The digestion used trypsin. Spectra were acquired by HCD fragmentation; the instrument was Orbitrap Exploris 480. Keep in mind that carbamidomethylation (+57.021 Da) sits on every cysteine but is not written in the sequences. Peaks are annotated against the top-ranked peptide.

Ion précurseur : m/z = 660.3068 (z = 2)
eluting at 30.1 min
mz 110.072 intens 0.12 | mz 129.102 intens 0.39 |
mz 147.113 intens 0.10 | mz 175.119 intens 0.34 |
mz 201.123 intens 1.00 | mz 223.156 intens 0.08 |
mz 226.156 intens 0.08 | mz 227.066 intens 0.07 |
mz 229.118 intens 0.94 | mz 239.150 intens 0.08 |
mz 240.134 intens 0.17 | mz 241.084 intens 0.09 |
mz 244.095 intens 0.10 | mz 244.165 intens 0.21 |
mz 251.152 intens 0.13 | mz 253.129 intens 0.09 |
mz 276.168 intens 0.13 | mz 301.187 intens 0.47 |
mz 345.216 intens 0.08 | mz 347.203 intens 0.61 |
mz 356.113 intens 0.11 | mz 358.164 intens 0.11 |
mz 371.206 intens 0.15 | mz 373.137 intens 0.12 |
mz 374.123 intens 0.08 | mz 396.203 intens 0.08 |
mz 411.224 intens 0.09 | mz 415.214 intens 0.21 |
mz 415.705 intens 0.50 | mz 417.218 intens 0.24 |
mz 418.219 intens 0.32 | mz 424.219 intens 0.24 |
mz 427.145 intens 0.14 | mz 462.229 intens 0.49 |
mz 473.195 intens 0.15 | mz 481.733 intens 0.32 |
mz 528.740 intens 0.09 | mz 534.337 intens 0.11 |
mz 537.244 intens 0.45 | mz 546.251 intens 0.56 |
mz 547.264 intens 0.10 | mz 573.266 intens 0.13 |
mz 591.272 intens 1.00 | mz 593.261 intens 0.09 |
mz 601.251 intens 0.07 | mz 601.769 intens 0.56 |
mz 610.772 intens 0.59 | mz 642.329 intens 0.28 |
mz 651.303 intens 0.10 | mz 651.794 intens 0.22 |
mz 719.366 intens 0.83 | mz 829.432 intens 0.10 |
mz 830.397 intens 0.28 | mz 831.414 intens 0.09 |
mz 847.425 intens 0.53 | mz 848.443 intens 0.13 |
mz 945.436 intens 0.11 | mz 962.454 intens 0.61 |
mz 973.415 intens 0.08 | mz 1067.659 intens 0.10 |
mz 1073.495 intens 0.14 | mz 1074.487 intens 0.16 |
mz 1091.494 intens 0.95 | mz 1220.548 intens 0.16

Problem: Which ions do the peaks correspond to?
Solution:
175.119,y1
201.123,a2
229.118,b2
244.095,internal DQ
276.168,y2
347.203,y3
358.164,b3
373.137,internal EDQ
415.214,y7-H2O 2+
415.705,y7-NH3 2+
424.219,y7 2+
462.229,y4
473.195,b4
481.733,y8 2+
537.244,y9-H2O 2+
546.251,y9 2+
573.266,y5-H2O
591.272,y5
601.251,b5
601.769,y10-H2O 2+
610.772,y10 2+
651.303,prec-H2O 2+
651.794,prec-NH3 2+
719.366,y6
830.397,y7-NH3
847.425,y7
945.436,y8-NH3
962.454,y8
973.415,b8
1073.495,y9-H2O
1074.487,y9-NH3
1091.494,y9
1220.548,y10

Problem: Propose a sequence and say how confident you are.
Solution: VEEDQKEDATR
Confidence: secure, 99%
Also possible: none

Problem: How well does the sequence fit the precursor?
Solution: Calculation gives m/z 660.3073, hence an error of -0.8 ppm.

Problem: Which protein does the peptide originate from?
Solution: DnaJ homolog subfamily C member 9 (Dnajc9, Q91WN1), residues 47 to 57.

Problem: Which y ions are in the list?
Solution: y1, y2, y3, y4, y5, y6, y7, y8, y9 and y10.